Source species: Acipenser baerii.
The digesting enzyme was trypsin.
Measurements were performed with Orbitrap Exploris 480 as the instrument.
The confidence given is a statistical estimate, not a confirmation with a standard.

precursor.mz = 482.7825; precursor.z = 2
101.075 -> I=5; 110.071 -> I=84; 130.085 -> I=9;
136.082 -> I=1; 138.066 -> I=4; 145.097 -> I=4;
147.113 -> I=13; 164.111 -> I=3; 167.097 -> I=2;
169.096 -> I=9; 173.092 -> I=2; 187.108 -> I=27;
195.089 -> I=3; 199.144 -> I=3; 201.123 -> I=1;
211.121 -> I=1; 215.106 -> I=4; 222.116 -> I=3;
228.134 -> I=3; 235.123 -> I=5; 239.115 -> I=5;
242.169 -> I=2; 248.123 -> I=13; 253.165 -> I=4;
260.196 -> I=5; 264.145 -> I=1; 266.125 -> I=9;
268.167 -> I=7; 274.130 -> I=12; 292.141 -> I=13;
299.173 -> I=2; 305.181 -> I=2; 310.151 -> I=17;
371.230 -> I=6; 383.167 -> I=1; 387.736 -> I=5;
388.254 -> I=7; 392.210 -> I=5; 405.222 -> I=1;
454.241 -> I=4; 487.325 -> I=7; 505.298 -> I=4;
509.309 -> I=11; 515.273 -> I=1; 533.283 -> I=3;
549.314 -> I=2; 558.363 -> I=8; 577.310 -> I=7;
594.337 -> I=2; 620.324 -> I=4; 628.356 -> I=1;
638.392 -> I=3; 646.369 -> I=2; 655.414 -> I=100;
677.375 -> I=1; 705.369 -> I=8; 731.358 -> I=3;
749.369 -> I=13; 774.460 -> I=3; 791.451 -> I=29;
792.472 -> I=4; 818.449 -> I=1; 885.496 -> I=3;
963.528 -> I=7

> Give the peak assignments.
147.113 y1 | 260.196 y2 | 388.254 y3 | 487.325 y4 | 558.363 y5 | 655.414 y6 | 792.472 y7 | 173.092 b2 | 310.151 b3 | 577.310 b6 | 705.369 b7 | 818.449 b8 | 130.085 y1-NH3 | 371.230 y3-NH3 | 638.392 y6-NH3 | 292.141 b3-H2O | 145.097 a2 | 549.314 a6 | 677.375 a7 | 169.096 internal PA | 211.121 internal TH-CO | 228.134 internal VQ | 239.115 internal TH | 268.167 internal PAV | 299.173 internal AVQ | 405.222 internal HPAV | 509.309 internal PAVQL | 110.071 Imm-H

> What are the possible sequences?
1. ATHPAVQLK, 99%

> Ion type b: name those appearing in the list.
b2, b3, b6, b7 and b8.

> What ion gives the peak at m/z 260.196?
m/z 260.196 is due to y2, that is, the last 2 residues (LK), charge 1+.